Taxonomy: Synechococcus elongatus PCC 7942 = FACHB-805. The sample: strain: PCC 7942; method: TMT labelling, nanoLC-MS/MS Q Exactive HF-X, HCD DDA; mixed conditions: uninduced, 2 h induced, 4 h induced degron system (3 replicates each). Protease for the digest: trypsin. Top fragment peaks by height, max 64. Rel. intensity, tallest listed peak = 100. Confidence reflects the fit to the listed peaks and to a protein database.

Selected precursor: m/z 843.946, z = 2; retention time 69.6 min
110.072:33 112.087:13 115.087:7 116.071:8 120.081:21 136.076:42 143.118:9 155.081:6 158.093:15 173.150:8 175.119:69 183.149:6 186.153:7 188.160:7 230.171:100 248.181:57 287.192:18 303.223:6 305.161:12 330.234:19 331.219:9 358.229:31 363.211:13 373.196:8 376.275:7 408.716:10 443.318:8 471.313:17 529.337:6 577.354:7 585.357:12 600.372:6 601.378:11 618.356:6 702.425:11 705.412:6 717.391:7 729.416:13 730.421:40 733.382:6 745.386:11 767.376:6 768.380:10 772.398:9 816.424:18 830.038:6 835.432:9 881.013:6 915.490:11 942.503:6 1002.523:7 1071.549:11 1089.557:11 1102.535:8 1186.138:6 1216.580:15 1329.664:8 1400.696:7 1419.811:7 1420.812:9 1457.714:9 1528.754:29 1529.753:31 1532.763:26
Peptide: (+229.16)-GAINC(+57.02)AVSSYLFR
Match confidence: very strong
Theoretical neutral mass: 1685.8762 Da
Bonds covered: 10 of 12
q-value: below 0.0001
Stretches of unproven order: Y10-F12
Explained peaks:
112.09 → imm R-NH3
120.08 → imm F
136.08 → imm Y
158.09 → y1-NH3
175.12 → y1
230.17 → intact tag
287.19 → b1
305.16 → y2-NH3
330.23 → a2
358.23 → b2
443.32 → a3
471.31 → b3
585.36 → b4
717.39 → a5
745.39 → b5
772.40 → y6
816.42 → b6
835.43 → precursor-NH3^2
915.49 → b7
942.50 → y8
1002.52 → b8
1071.55 → b9-H2O
1089.56 → b9
1102.54 → y9
1216.58 → y10
1329.66 → y11
1400.70 → y12